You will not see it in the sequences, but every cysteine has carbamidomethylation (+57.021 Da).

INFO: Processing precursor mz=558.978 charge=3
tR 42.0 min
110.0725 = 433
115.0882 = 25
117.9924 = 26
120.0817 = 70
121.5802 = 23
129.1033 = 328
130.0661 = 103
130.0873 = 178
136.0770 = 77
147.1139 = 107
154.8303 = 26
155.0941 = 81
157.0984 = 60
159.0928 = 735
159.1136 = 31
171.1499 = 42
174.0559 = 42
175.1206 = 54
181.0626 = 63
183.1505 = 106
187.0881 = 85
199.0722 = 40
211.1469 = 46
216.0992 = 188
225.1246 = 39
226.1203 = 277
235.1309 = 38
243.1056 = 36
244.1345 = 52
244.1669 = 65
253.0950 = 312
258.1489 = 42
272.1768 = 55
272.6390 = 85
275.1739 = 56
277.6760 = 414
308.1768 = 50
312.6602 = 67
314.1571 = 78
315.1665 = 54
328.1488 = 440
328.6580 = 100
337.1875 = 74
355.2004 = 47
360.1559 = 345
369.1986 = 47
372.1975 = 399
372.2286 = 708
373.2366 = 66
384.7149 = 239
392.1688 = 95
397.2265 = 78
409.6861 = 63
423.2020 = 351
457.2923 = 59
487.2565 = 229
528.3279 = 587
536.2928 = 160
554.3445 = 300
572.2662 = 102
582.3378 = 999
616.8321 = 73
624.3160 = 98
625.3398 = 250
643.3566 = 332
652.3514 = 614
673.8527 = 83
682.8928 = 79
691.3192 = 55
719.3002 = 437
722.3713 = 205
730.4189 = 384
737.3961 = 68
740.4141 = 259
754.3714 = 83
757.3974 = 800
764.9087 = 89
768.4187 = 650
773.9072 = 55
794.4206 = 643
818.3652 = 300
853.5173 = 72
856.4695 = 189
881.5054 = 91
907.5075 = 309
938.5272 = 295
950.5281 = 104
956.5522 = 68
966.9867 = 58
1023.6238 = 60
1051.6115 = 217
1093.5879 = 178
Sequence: RSQPIWIGLHDPQK [99%]
Modifications: none; Cleavages seen: 11 of 13; Protein's organism: Homo sapiens; Measured neutral mass: 1673.912 Da
Interpreted peaks: b5 (582.3378); imm W (159.0928); y3 (372.2286); b6 (768.4187); y7 (794.4206); b11^2+ (652.3514); imm H (110.0725); b3 (372.1975); int. GLHD (423.2020); y11-H2O^2+ (643.3566); y1-H2O (129.1033); int. HD (253.0950); y8 (907.5075); a5 (554.3445); b8 (938.5272); int. QP (226.1203); b6^2+ (384.7149); y4 (487.2565); b9 (1051.6115); int. SQ (216.0992); y1-NH3 (130.0873); y9 (1093.5879); y1 (147.1139); int. PI-CO (183.1505); y5 (624.3160); b7 (881.5054); b13^2+ (764.9087); int. PIW (397.2265); y6 (737.3961); y5^2+ (312.6602); y2 (275.1739); y4^2+ (244.1345); y6^2+ (369.1986); y3-NH3 (355.2004); int. PI (211.1469); y2-NH3 (258.1489); b4^2+ (235.1309)

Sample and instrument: Species sampled: Homo sapiens. Spectra were acquired by HCD fragmentation.